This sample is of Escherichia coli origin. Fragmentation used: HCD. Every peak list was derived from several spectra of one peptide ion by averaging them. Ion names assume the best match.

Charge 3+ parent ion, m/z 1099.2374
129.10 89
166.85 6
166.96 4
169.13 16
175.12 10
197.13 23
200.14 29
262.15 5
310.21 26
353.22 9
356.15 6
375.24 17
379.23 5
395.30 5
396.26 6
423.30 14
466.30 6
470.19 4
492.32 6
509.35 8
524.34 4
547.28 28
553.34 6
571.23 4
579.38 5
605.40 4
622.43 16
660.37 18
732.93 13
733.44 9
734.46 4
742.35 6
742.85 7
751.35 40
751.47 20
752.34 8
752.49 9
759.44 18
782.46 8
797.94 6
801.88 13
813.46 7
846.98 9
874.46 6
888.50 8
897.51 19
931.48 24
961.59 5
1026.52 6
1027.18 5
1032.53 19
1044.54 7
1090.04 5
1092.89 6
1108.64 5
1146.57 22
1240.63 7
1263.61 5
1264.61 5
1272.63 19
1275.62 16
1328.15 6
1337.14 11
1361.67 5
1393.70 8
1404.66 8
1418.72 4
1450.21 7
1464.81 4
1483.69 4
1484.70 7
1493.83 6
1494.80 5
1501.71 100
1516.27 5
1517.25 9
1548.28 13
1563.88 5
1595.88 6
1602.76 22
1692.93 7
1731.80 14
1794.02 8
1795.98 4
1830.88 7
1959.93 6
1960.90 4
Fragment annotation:
175.12: y1
200.14: b2
262.15: y2
310.21: PVL internal
356.15: PEE internal
375.24: y3
379.23: b4-17
396.26: b4
423.30: PVLL internal
492.32: b5-17
509.35: b5
547.28: y5
605.40: b6-17
622.43: b6
660.37: y6
732.93: b13^2
733.44: b13^2 13C
742.85: y14-18^2
751.47: b7
759.44: y7
782.46: b14^2
846.98: b15^2
874.46: y8
888.50: b16-18^2
897.51: b16^2
931.48: y9
1032.53: y10
1108.64: b10
1264.61: y23-17^2
1484.70: y14-18
1794.02: b16
1960.90: y18
Top candidate: AKPVLLEPIM(ox)KVEVETPEEN(deam)TGDVIGDLSR, probability 98%
Modified residues: oxidation on M10 and deamidation on N20 | Molecular formula: C143H239N35O51S | Theoretical neutral mass: 3294.6905 Da | Source protein: Elongation factor G (fusA, P0A6M8) | Residues: 608-637 | Taxon: Escherichia coli